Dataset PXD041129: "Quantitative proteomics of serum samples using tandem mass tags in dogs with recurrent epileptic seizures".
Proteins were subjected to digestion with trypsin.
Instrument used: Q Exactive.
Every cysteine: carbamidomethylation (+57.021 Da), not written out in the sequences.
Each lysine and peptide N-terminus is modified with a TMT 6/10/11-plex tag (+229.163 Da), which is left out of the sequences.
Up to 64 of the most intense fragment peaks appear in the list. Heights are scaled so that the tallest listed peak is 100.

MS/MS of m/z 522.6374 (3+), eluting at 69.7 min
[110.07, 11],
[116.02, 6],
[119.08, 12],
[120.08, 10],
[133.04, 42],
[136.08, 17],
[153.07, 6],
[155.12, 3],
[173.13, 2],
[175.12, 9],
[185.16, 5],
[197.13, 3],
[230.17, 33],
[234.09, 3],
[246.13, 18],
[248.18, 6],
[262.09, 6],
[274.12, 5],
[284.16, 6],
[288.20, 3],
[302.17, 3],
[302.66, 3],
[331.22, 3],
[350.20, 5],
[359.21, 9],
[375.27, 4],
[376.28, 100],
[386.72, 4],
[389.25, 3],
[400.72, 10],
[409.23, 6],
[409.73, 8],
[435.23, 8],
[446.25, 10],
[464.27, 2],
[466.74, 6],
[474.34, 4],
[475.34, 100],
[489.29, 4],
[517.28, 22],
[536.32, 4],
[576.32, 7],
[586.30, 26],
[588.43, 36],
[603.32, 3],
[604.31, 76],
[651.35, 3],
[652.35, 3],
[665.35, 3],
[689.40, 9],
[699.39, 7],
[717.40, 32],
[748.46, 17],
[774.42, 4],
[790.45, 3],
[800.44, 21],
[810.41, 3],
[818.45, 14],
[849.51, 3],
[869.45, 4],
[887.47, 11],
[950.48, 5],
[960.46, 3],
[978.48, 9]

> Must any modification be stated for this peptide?
Negative.

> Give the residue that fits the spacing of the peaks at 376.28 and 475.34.
The distance between the peaks is 99.06, which fits the residue mass of valine (V), 99.07.

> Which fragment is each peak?
ion	m/z
immonium C(cam)	133.04
intact tag	230.17
int. TC-CO	234.09
int. CL-CO	246.13
int. TC	262.09
int. CL	274.12
int. SLT-H2O	284.16
int. SLT	302.17
a1+	331.22
b1+	359.21
y1+	376.28
b2+	446.25
y2+	475.34
a3+	489.29
b3+	517.28
a4+	576.32
b4-H2O+	586.30
y3+	588.43
b4+	604.31
a5+	689.40
b5-H2O+	699.39
b5+	717.40
y4+	748.46
a6+	790.45
b6-H2O+	800.44
b6+	818.45
y5+	849.51
a7+	950.48
b7-H2O+	960.46
b7+	978.48

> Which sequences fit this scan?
{"ESASLTCLVK": "99%"}

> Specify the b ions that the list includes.
b1, b2, b3, b4, b5, b6 and b7.

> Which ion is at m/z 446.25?
The ion b2+ gives the peak at m/z 446.25; it corresponds to the first 2 residues (ES), charge 1+.